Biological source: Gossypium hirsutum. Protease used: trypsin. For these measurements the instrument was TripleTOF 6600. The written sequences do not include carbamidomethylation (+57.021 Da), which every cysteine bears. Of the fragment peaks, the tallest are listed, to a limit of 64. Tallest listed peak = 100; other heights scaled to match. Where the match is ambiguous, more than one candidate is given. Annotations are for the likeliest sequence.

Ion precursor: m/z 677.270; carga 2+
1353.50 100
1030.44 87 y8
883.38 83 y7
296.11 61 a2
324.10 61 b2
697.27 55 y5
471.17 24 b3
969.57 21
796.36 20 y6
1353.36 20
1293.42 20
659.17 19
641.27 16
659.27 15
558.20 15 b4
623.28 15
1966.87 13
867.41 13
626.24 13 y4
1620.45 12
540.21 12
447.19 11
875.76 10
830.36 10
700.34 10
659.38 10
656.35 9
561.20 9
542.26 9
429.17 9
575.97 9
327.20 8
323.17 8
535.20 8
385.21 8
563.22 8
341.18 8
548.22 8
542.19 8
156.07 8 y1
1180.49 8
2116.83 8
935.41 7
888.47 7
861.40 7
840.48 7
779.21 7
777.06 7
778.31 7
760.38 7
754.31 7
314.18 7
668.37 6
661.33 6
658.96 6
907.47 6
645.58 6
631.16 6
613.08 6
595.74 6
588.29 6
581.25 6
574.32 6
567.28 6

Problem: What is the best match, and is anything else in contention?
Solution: CYFSVACYFH - high, 99%